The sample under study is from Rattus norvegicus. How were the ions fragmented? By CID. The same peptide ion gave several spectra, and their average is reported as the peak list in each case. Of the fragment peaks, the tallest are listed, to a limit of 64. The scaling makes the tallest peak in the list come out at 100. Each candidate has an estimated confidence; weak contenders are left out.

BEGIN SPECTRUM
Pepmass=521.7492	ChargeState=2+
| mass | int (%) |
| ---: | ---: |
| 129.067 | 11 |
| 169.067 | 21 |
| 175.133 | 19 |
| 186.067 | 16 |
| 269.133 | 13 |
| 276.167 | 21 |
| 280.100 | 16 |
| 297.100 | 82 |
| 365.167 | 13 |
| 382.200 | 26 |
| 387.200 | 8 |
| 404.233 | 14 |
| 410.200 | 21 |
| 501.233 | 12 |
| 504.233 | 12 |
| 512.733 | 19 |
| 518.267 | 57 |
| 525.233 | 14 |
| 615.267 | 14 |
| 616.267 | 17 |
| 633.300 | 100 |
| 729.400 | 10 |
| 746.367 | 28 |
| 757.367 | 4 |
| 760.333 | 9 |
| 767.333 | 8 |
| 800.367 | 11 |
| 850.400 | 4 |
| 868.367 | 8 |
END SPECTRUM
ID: Q[-17.0265]GQIDNQTR
Certainty: firm
Mods: cyclisation to pyroglutamate on Q1; Formula: C41H67N15O17; Theoretical neutral mass: 1041.4839 Da; Bond coverage: 7 of 8; Species: Rattus norvegicus; Order taken from the database: Q1-G2
Ions assigned:
* 633.30 = y5
* 518.27 = y4
* 746.37 = y6
* 276.17 = y2
* 410.20 = b4
* 169.07 = b2
* 512.73 = parent-18(2+)
* 616.27 = y5-17
* 280.10 = b3-17
* 525.23 = b5
* 615.27 = y5-18
* 404.23 = y3
* 365.17 = y6-17(2+)
* 269.13 = a3
* 501.23 = y4-17
* 387.20 = y3-17
* 868.37 = b8
* 767.33 = b7
* 850.40 = b8-18